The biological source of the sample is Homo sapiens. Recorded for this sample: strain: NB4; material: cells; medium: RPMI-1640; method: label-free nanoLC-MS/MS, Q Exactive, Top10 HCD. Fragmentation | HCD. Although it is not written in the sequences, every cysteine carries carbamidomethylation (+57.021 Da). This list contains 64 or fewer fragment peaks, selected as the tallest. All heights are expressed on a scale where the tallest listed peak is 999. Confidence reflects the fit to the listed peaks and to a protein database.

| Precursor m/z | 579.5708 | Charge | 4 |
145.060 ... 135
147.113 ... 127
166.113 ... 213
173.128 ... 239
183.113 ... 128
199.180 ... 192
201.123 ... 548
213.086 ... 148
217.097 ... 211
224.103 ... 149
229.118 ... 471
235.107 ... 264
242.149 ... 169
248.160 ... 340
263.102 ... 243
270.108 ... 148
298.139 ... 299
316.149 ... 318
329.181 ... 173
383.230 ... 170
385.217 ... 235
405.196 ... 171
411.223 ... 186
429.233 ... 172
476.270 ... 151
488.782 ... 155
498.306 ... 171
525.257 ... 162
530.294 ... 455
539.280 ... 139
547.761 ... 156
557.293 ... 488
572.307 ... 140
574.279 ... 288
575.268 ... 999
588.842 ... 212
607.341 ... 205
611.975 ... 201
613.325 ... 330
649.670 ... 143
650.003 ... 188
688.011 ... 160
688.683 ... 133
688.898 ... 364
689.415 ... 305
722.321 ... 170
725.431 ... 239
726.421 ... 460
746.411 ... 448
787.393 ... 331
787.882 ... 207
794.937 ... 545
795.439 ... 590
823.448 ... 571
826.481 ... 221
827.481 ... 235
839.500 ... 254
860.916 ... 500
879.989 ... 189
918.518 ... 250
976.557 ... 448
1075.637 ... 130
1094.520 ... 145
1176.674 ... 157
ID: LDSLQLGPDSLTVHLIHEVTK
Confidence in the match: very high, 99%
Modified residues: none | Calculated monoisotopic mass: 2314.2533 Da | Mass error: +0.4 ppm | Matched intensity: 50% | Backbone bonds with an ion: 15 of 20 | Source protein: Neutral alpha-glucosidase AB (GANAB, Q14697) | Position in protein: 64-84 | Organism: Homo sapiens | Measured neutral mass: 2314.254 Da
Assignments: 147.113: y1, 201.123: a2, 213.086: internal PD, 229.118: b2, 242.149: internal LQ, 248.160: y2, 270.108: internal GPD, 298.139: b3-H2O, 316.149: b3, 329.181: internal SLQ, 411.223: b4-H2O, 429.233: b4, 476.270: y4, 488.782: y8 2+, 530.294: y14 3+, 539.280: b5-H2O, 557.293: b5, 588.842: y10 2+, 613.325: y5, 688.898: y12 2+, 746.411: y13 2+, 794.937: y14 2+, 795.439: y14 2+ 13C, 823.448: y15 2+, 839.500: y7, 879.989: y16 2+, 976.557: y8, 1176.674: y10